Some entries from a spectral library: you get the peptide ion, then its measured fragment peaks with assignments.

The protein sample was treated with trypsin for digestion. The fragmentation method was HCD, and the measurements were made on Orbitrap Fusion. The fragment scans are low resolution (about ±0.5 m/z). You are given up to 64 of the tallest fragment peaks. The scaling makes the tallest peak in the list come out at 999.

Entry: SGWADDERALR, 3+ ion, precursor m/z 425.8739
132.08	112	?
145.06	118	b2
159.05	650	imm W
170.08	127	?
175.08	248	y1
187.11	149	?
201.15	45	?
213.16	39	?
216.12	75	?
244.11	79	?
258.23	137	y4^2+
288.26	50	y2
322.69	621	y5^2+
323.29	169	?
369.22	159	?
372.27	76	?
380.19	236	y6^2+
380.81	100	?
437.68	115	y7^2+
464.42	46	y8-H2O^2+
473.34	999	y8^2+
474.33	62	?
498.03	56	?
500.45	45	?
549.30	51	?
566.36	416	y9^2+
581.42	57	?
594.72	197	y10^2+
595.36	115	?
603.24	21	?
627.27	29	?
638.33	27	?
649.29	27	?
650.38	27	?
654.29	23	?
718.33	21	?
742.33	48	?
743.30	33	?
761.35	12	b7
771.34	23	?
789.37	12	?
857.38	53	y7-NH3
858.38	17	y7-NH3 isotope
928.44	47	y8-NH3
929.44	28	y8-NH3 isotope
957.40	14	?
986.45	12	?
Confidence: almost certain

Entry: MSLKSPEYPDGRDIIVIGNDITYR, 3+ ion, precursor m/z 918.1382
129.08	331	?
136.06	25	imm Y
175.12	50	y1
180.09	29	?
191.02	18	?
199.40	19	?
201.12	31	b2-H2O
219.07	63	b2
242.16	128	?
243.12	15	?
272.22	203	?
273.15	39	?
314.17	120	b3-H2O
315.22	23	?
321.22	15	?
329.20	33	?
332.12	34	b3
338.17	21	y2
442.31	22	b4-H2O
460.15	87	b4
461.25	16	b4 isotope
490.98	16	?
511.28	29	?
519.15	18	?
529.27	43	b5-H2O
547.26	194	b5
548.30	44	b5 isotope
552.34	100	y4
602.10	17	?
671.83	18	?
700.54	18	?
735.99	16	?
796.08	30	?
803.01	302	y14^2+
803.94	38	?
808.02	73	?
814.32	34	?
838.37	55	y7
846.02	31	?
909.10	111	y16^2+
912.33	50	prec-H2O^3+
951.51	59	y8
990.68	124	y17^2+
1015.77	17	?
1050.44	48	y9
1051.54	15	y9 isotope
1055.08	29	y18^2+
1059.19	15	?
1095.08	43	?
1103.71	999	y19^2+
1104.52	213	?
1138.24	96	y20-H2O^2+
1139.03	47	?
1147.22	873	y20^2+
1148.11	276	?
1211.35	180	y21^2+
1212.19	47	?
1262.81	23	?
1267.77	41	y22^2+
1276.66	19	y11
1293.85	18	?
1311.31	34	y23^2+
1312.08	34	?
1337.32	16	?
Confidence: almost certain

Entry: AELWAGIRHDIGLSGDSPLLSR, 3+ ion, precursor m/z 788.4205
129.11	789	?
136.08	843	?
147.10	313	?
159.03	471	imm W
173.12	343	a2
175.15	450	y1
201.18	632	b2
213.16	227	?
219.15	221	?
225.13	216	?
227.11	359	?
292.08	205	?
300.18	303	?
306.18	181	?
314.14	241	b3
316.06	175	?
334.14	163	?
341.33	165	?
446.05	207	?
464.31	138	?
474.29	236	?
475.21	134	?
501.35	301	?
509.73	246	?
537.69	226	?
574.94	231	?
585.38	283	y5
587.36	192	?
621.31	186	?
642.46	188	?
658.34	582	?
660.40	255	b12^2+
672.34	253	y6
684.27	230	y19^3+
769.70	398	?
782.24	263	?
792.33	413	?
798.12	284	?
806.03	901	?
814.61	245	?
844.39	408	y8
849.67	858	?
895.20	224	?
897.16	643	y17^2+
904.14	861	?
927.48	346	?
931.42	439	y9
932.61	999	y18^2+
933.49	290	?
938.59	314	b18^2+
1018.53	276	?
1025.70	752	y19^2+
1026.59	240	?
1040.50	263	?
1069.70	359	?
1082.58	281	y20^2+
1101.54	290	y11
1102.67	168	y11 isotope
1117.49	255	?
1122.80	175	?
1123.52	182	?
1153.51	159	?
1215.72	135	?
1216.67	167	?
Confidence: almost certain

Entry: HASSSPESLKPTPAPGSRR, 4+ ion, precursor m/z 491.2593
129.04	781	?
130.11	111	?
147.05	178	?
157.05	91	y1-H2O
175.12	118	y1
181.08	86	a2
209.04	165	b2
225.16	56	?
258.96	51	?
272.11	58	?
284.30	64	b6^2+
286.58	139	y5^2+
333.40	66	?
352.49	61	?
370.75	244	y7^2+
377.43	67	?
383.08	72	b4
395.99	60	?
453.05	237	?
469.85	999	y9^2+
485.39	333	?
498.27	233	y14^3+
524.80	82	y10-H2O^2+
533.81	165	y10^2+
544.08	94	?
554.73	104	?
573.19	123	?
585.32	232	y17^3+
609.10	114	y18^3+
610.84	156	?
611.74	135	?
628.53	125	?
629.45	129	?
658.45	164	?
706.96	67	?
713.67	71	?
746.90	127	y14^2+
765.32	56	b8-H2O
783.30	70	b8
790.32	53	y15^2+
833.68	59	?
834.65	48	?
868.31	32	?
878.38	40	b9-H2O
896.33	95	b9
897.37	45	b9 isotope
904.25	18	?
922.30	18	?
937.67	24	?
938.71	21	?
949.14	15	?
957.65	15	?
1000.63	23	?
1002.44	12	?
1006.48	10	?
1025.46	13	?
1066.36	13	?
1067.66	14	?
1146.49	15	?
Confidence: almost certain